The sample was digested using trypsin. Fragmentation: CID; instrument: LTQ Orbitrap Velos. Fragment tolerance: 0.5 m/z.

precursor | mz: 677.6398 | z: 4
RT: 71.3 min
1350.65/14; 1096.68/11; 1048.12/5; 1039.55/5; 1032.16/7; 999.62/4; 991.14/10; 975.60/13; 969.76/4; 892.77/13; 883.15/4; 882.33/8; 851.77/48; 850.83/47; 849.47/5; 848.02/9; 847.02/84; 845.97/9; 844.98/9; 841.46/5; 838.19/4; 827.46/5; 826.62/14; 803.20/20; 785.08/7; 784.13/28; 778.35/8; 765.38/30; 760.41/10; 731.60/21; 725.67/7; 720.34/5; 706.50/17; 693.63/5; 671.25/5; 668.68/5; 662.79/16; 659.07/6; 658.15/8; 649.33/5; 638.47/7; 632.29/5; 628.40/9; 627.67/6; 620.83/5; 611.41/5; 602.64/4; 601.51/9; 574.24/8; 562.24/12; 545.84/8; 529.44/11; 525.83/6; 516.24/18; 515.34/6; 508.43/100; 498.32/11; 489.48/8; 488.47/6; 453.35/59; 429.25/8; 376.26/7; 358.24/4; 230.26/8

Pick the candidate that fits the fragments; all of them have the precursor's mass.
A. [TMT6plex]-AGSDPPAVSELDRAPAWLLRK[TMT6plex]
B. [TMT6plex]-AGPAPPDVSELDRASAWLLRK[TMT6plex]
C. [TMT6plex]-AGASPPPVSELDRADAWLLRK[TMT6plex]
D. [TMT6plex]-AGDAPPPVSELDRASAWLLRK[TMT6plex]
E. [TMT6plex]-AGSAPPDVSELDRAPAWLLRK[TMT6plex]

C. Matches among the b and y ions: 13 for A, 12 for B, 21 for C, 10 for D and 18 for E.

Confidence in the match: 0.99
Fragment assignments:
376.26	y1+
508.43	y6++
529.44	y11+++
999.62	y15++
1048.12	y16++
1096.68	y17++
731.60	y17+++
760.41	y18+++
784.13	y19+++
803.20	y20+++
429.25	b3+
516.24	b4+
562.24	b10++
1350.65	b12+
847.02	b15++
1032.16	b18++
515.34	y2-NH3+
892.77	y13-H2O++
498.32	b4-H2O+
601.51	y8++ or y13+++
975.60	b17++ or b9-H2O+